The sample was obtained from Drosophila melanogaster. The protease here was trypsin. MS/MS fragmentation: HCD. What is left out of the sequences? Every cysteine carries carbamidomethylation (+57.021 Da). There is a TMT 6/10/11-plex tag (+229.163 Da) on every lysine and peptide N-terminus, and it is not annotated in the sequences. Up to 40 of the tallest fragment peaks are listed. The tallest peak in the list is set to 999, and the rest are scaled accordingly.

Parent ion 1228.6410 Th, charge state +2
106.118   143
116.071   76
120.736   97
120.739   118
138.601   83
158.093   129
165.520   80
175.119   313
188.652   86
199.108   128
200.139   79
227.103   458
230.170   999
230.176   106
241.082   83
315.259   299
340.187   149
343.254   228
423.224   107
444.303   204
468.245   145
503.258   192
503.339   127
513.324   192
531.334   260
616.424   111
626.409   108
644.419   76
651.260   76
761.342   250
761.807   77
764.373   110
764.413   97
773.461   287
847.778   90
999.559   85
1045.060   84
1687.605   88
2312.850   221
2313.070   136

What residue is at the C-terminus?
Arginine, symbol R.

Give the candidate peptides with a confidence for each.
LTSLEPEIQNILDEEQAER (almost certain, 99%)

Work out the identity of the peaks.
[(175.119, "y1"), (503.258, "y4"), (761.342, "y6"), (343.254, "b1"), (444.303, "b2"), (531.334, "b3"), (644.419, "b4"), (773.461, "b5"), (999.559, "b7"), (158.093, "y1-NH3"), (513.324, "b3-H2O"), (626.409, "b4-H2O"), (315.259, "a1"), (503.339, "a3"), (616.424, "a4"), (199.108, "int. EP-CO"), (227.103, "int. EP"), (340.187, "int. LEP"), (468.245, "int. PEIQ"), (230.170, "whole tag")]

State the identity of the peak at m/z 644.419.
Peak m/z 644.419 -> b4: the first 4 residues (LTSL), charge 1+.

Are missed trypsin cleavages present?
The peptide contains none.